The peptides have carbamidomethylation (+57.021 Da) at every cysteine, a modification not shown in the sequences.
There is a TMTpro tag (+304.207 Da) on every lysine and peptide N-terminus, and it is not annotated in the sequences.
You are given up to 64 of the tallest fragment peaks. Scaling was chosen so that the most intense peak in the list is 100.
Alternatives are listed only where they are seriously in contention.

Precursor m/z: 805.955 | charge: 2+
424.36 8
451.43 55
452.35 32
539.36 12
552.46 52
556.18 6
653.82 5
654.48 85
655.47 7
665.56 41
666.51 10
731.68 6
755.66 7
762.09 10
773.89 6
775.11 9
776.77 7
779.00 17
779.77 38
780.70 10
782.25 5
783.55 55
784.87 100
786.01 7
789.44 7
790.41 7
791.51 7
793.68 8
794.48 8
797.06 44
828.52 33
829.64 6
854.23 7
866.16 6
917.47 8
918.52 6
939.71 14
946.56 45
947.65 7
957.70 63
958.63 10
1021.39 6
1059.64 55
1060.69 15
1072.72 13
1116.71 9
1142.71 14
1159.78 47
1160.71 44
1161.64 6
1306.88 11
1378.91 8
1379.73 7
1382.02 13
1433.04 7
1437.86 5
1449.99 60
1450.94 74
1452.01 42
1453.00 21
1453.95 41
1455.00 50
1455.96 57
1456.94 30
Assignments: y1 451.43, y2 552.46, y3 665.56, y4 828.52, y5 957.70, y6 1072.72, y7 1159.78, b2 539.36, b3 654.48, b4 783.55, b5 946.56, b6 1059.64, y5-H2O 939.71, a1 424.36, b7-H2O or y7-NH3 1142.71, prec-H2O(2+) 797.06, b3+i 655.47, y3+i 666.51, y4+i 829.64, b5+i 947.65, y5+i 958.63, b6+i 1060.69
Sequence: FSDEYLTK (confidence 99%)
Mods: only the fixed ones
Elemental formula: C62[13C]14H117N11[15N]4O22
Calculated mass: 1609.8849 Da
Matched intensity: 46%
Source protein: Methyl-CpG-binding domain protein 4 (MBD4, O95243)
Residues: 519-526
Protein's organism: Homo sapiens
Precursor neutral mass: 1609.895 Da
Residues whose order the peaks leave open: none

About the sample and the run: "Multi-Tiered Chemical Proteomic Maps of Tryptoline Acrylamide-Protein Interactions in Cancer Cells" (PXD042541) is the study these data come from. The sample originates from Homo sapiens. Conditions of this sample: strain: Ramos; material: cells. Enzyme used for proteolysis: trypsin. Fragment ions were generated by CID. Fragment masses are of low resolution, good to about 0.5 m/z.